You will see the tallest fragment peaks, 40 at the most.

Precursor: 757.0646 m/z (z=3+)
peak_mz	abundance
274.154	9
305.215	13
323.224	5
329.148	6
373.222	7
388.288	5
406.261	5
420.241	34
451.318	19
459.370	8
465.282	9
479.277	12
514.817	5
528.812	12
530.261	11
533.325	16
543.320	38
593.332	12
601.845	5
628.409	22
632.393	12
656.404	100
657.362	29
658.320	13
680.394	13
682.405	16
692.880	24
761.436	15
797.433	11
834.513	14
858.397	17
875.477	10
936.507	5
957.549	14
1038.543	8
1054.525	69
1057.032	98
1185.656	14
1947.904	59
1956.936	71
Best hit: [TMTpro]-DIVENYFMRDSGSK[TMTpro] [99%]
Mods: a TMTpro tag on the N-terminus and a TMTpro tag on K14
Formula: C87[13C]14H159N21[15N]4O31S
Theoretical neutral mass: 2268.1706 Da
Organism: Homo sapiens
Precursor neutral mass: 2268.172 Da
Residues whose order the peaks leave open: F7-R9, S11-S13
Labelled peaks: 420.241 b1, 451.318 y1, 533.325 b2, 682.405 y4, 761.436 b4, 305.215 whole tag, 632.393 b3, 797.433 y5, 875.477 b5, 1038.543 b6, 936.507 y6-NH3

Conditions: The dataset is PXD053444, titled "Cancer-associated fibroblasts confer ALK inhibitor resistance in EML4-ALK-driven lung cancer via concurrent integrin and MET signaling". Origin (species): Homo sapiens. Experimental condition: run type: fraction series; extract: whole proteome (no phospho-enrichment); tmt channels: vehicle (DMSO) or ALK inhibitor (AL1), monoculture or coculture with fibroblasts, 4 replicates each; fraction: 16. Protease used: trypsin. Instrument: Q Exactive.